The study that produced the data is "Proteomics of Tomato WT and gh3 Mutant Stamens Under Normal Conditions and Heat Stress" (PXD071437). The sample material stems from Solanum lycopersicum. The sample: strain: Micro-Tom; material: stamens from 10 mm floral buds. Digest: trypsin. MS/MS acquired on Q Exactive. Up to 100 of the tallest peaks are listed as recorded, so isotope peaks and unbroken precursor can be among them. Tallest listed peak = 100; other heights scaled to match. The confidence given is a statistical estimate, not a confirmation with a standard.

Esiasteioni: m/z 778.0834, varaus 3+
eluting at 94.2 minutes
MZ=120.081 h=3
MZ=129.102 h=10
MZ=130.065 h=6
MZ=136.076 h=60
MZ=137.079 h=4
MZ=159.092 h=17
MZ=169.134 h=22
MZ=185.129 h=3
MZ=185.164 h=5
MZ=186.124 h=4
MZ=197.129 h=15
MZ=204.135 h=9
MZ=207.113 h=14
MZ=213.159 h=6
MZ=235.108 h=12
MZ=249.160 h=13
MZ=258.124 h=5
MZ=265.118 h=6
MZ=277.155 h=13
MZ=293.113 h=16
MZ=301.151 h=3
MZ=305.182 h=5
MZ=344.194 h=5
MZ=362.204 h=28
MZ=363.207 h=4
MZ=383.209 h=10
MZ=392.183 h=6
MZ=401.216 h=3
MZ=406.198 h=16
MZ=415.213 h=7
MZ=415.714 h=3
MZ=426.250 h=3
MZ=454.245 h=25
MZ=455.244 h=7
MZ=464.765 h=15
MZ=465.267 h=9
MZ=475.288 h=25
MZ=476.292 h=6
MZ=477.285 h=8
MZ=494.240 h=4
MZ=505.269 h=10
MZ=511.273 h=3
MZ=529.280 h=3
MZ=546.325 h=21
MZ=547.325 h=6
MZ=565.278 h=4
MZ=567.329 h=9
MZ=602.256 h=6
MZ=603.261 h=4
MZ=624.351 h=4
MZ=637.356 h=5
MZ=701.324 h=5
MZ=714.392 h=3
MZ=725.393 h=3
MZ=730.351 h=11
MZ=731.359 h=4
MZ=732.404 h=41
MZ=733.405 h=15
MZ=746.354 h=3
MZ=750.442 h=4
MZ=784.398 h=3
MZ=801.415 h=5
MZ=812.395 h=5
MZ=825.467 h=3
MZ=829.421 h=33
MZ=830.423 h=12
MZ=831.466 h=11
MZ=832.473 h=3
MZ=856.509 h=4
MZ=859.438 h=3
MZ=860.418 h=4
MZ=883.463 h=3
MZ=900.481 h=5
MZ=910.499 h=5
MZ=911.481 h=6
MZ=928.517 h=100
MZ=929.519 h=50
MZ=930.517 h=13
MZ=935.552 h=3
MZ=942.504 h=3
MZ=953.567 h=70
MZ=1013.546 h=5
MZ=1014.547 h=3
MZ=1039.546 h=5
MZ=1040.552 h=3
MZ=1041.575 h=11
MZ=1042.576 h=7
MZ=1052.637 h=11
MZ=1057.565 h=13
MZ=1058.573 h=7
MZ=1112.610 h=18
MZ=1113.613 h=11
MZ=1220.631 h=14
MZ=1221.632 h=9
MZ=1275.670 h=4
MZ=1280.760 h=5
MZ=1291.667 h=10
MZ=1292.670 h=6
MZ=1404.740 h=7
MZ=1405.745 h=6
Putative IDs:
1. VKDWSNVVIAYEPVWAIGTGK | confident
Calculated monoisotopic mass: 2331.2263 Da
Error: +0.9 ppm
Backbone bonds with an ion: 14 of 20
Species: Solanum lycopersicum
Explained peaks: 129.10 = y1-H2O, 136.08 = immonium Y, 137.08 = immonium Y M+1, 159.09 = immonium W, 169.13 = int(PV-CO), 185.13 = int(IA), 185.16 = int(VI-CO), 186.12 = y2-H2O, 197.13 = int(PV), 204.14 = y2, 207.11 = int(AY-CO), 213.16 = int(VI), 235.11 = int(AY), 258.12 = int(WA), 265.12 = int(YE-CO), 293.11 = int(YE), 301.15 = int(SNV), 305.18 = y3, 344.19 = y4-H2O, 362.20 = y4, 363.21 = y4 M+1, 383.21 = int(PVW), 415.21 = b7(2+), 415.71 = b7(2+) M+1, 454.25 = int(PVWA), 455.24 = int(PVWA) M+1, 464.77 = y9(2+), 465.27 = y9(2+) M+1, 475.29 = y5, 476.29 = y5 M+1, 511.27 = b4-H2O, 529.28 = b4, 546.33 = y6, 547.33 = y6 M+1, 567.33 = int(PVWAI), 624.35 = int(PVWAIG), 714.39 = y7-H2O, 730.35 = b6, 731.36 = b6 M+1, 732.40 = y7, 733.41 = y7 M+1, 812.40 = b7-NH3, 829.42 = b7, 830.42 = b7 M+1, 831.47 = y8, 832.47 = y8 M+1, 928.52 = y9, 929.52 = y9 M+1, 930.52 = y9 M+2, 1039.55 = y10-H2O, 1040.55 = y10-H2O M+1, 1041.58 = b9, 1042.58 = b9 M+1, 1057.57 = y10, 1058.57 = y10 M+1, 1112.61 = b10, 1113.61 = b10 M+1, 1220.63 = y11, 1221.63 = y11 M+1, 1275.67 = b11, 1291.67 = y12, 1292.67 = y12 M+1